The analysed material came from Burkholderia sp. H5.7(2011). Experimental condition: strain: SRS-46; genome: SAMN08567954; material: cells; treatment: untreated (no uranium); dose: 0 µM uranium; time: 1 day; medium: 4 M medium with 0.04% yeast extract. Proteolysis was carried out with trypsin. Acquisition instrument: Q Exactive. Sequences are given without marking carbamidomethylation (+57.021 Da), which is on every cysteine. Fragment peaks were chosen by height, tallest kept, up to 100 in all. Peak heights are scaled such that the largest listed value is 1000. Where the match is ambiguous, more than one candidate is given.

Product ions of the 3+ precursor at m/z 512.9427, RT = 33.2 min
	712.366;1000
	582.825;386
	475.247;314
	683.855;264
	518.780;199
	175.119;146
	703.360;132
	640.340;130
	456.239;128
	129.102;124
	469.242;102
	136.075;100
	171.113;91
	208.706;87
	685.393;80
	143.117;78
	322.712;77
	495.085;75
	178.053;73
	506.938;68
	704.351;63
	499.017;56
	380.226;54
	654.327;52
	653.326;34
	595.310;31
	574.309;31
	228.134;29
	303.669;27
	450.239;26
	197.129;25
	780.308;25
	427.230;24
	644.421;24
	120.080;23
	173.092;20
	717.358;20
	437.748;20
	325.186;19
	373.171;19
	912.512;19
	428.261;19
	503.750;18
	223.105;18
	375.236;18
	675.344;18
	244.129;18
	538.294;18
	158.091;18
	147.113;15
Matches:
1. IGSDKYNDRLSLR 0.99
Share of listed intensity explained: 75%
Order not shown by the fragments: Y6-N7, R9-L10, S11-L12
Fragment ions: 712.366 y12++ | 582.825 y9++ | 475.247 y12+++ | 683.855 y11++ | 518.780 y8++ | 175.119 y1 | 703.360 y12-H2O++ | 640.340 y10++ | 456.239 y11+++ | 136.075 Imm-Y | 171.113 b2 | 143.117 a2 | 322.712 y5++ | 506.938 precursor-H2O+++ | 380.226 y6++ | 574.309 y9-NH3++ | 427.230 y10+++ | 644.421 y5 | 373.171 b4 | 375.236 y3 | 675.344 y11-NH3++ | 244.129 int(DK) | 158.091 y1-NH3